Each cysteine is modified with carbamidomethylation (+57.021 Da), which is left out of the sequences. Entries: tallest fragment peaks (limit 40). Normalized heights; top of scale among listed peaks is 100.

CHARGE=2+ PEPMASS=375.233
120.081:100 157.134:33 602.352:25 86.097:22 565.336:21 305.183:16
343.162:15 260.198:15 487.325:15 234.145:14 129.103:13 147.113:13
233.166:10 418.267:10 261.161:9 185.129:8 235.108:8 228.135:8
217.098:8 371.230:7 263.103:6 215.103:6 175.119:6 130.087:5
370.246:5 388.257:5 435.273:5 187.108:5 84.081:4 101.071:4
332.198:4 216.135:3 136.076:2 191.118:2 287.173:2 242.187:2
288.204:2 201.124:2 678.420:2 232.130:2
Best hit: ALFLASK
Match probability: 0.98
Runners-up: none
Modifications: none
Chemical formula: C36H60N8O9
Calculated monoisotopic mass: 748.4483 Da
Explained intensity: 65%
Bonds covered: 6 of 6
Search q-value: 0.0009
Measured neutral mass: 748.451 Da
Labelled peaks: 84.081 K-NH3 immonium, 86.097 L/I immonium, 120.081 F immonium, 129.103 y_1-H2O+, 130.087 y_1-NH3+, 147.113 y_1+, 157.134 a_2+, 185.129 b_2+, 201.124 y_4-NH3++, 216.135 y_2-H2O+, 233.166 int LF-CO, 234.145 y_2+, 261.161 int LF, 287.173 y_3-H2O+, 305.183 y_3+, 332.198 b_3+, 418.267 y_4+, 565.336 y_5+, 678.420 y_6+

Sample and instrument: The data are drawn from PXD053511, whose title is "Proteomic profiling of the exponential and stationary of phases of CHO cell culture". The sample originates from Cricetulus griseus. Experimental condition: strain: CHO-K1GS (non-antibody producing); material: cell pellet; medium: CD FortiCHO with 4 mM L-glutamine; treatment: cycloheximide before harvest; dose: 100 µg/ml for 5 min; time: 96 h (exponential phase). Proteolytic enzyme: trypsin. The spectra come from Orbitrap Eclipse, and fragmentation was by HCD.